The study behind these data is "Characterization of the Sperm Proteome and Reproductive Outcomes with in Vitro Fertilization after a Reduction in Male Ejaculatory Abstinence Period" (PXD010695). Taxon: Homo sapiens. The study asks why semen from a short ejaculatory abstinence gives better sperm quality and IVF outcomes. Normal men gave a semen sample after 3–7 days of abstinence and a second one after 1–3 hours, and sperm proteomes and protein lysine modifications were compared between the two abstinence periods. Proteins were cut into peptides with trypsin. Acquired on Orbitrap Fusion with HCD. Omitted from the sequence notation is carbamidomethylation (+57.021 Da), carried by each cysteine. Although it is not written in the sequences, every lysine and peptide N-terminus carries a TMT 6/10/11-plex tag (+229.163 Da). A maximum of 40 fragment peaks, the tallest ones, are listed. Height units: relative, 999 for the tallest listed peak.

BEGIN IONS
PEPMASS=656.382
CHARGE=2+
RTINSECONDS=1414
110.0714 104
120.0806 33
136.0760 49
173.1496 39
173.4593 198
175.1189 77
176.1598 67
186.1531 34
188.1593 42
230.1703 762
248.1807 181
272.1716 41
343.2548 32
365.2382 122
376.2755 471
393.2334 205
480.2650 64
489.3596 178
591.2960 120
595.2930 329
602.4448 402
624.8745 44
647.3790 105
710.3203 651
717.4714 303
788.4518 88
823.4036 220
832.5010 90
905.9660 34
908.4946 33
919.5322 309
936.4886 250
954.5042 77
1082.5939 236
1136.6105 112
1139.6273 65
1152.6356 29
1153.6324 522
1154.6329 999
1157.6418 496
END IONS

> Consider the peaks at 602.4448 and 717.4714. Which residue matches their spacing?
The difference is 115.0266, which corresponds to aspartate (D), residue mass 115.0269.

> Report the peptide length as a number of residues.
The peptide has 7 residues.

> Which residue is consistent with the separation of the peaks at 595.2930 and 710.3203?
The residue mass of aspartate (D) is 115.0269, which matches the gap of 115.0273.

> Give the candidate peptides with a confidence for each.
1. YSDDLLK (99%)

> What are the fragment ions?
intact tag at 230.17, b4 at 710.32, y1 at 376.28, y3 at 602.44, b3 at 595.29, y6 at 919.53, y4 at 717.47, b6 at 936.49, b5 at 823.40, b1 at 393.23, y2 at 489.36, a1 at 365.24, precursor-H2O(2+) at 647.38, y5 at 832.50, b2 at 480.27, Y immonium at 136.08, a6 at 908.49

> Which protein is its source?
Queuosine 5'-phosphate N-glycosylase/hydrolase (QNG1, Q5T6V5), residues 254 to 260.

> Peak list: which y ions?
y1, y2, y3, y4, y5 and y6.

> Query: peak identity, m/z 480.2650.
m/z 480.2650 = b2; the first 2 residues (YS), charge 1+.